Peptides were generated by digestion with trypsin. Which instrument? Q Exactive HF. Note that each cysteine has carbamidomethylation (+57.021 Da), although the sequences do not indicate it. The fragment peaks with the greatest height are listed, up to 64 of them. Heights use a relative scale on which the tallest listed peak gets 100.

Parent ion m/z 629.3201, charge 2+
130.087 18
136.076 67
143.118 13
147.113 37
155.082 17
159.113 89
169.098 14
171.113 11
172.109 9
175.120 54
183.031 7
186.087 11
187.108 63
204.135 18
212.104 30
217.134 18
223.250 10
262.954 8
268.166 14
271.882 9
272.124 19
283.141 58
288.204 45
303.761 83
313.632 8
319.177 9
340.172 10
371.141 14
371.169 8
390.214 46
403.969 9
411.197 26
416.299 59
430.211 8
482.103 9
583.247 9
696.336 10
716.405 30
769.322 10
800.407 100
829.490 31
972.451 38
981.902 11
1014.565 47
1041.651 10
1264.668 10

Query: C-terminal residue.
Lysine [K].

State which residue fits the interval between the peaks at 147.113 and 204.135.
Spacing 57.022 -> glycine (G), residue mass 57.021.

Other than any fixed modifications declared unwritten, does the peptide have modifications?
Negative.

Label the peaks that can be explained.
mz,ion
147.113,y1 +K
204.135,y2 +G
390.214,y3 +W
800.407,y7
972.451,y9 +GD
187.108,b2 +VS
130.087,y1-NH3
169.098,b2-H2O
268.166,b3-H2O
159.113,a2
272.124,VGD internal
283.141,PNA internal
411.197,PNAQ internal

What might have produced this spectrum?
VSVGDPNAQWGK
Conf.: high, 99%
Likely interfering peptide: FPGQLNADLRK/2 at m/z 629.85, with y3 416.299, b4 430.211, y6 716.405, y7 829.490, y9 1014.565